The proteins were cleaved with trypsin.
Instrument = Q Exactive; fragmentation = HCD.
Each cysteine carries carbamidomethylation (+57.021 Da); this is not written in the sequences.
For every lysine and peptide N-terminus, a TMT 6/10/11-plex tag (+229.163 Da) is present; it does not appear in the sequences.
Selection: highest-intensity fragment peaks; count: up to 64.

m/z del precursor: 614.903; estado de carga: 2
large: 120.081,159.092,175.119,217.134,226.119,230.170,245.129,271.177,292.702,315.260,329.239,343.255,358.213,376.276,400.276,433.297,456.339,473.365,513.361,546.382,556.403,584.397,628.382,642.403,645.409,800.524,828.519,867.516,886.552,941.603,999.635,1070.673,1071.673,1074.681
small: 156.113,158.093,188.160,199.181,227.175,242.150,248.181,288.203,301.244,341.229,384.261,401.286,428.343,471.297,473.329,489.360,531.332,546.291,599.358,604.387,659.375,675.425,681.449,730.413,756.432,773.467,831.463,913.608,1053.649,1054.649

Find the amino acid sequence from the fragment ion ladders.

The precursor has m/z 614.903 and charge 2+, which gives a neutral mass of 1227.791 Da.

y series, C-terminal residue first, counted from water plus a proton (19.018):
y1 175.119: +156.101 = R
y2 288.203: +113.084 = L/I
y3 401.286: +113.083 = L/I
y5 645.409: +244.123 = a gap that fits F + P, or L/I + M (order open)
y6 773.467: +128.058 = Q
y7 886.552: +113.085 = L/I
MH+ minus the last y ion: 342.25 = L/I with the terminal +229.16

b ladder (N-terminus first), start = proton (1.007):
b1 343.255: +342.248 = L/I with the terminal +229.16
b2 456.339: +113.084 = L/I
b3 584.397: +128.058 = Q
b4 681.449: +97.052 = P
b5 828.519: +147.070 = F
b6 941.603: +113.084 = L/I
Last b ion to MH+ minus water: 269.19 = a gap that fits L/I + R (order open)

We match the spectrum to LLQPFLLR, calculated mass 1227.791 Da. The masses do not tell L from I, so that choice is not read from the ladders.

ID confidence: 99%
What each peak is: 120.081 -> F immonium; 158.093 -> y1-NH3+; 175.119 -> y1+; 199.181 -> internal LL-CO; 217.134 -> internal PF-CO; 226.119 -> internal QP; 227.175 -> internal LL; 230.170 -> intact tag; 242.150 -> internal LQ; 245.129 -> internal PF; 271.177 -> y2-NH3+; 288.203 -> y2+; 315.260 -> a1+; 343.255 -> b1+; 358.213 -> internal PFL; 384.261 -> y3-NH3+; 401.286 -> y3+; 428.343 -> a2+; 456.339 -> b2+; 471.297 -> internal PFLL; 531.332 -> y4-NH3+; 556.403 -> a3+; 584.397 -> b3+; 628.382 -> y5-NH3+; 645.409 -> y5+; 681.449 -> b4+; 773.467 -> y6+; 800.524 -> a5+; 828.519 -> b5+; 886.552 -> y7+; 913.608 -> a6+; 941.603 -> b6+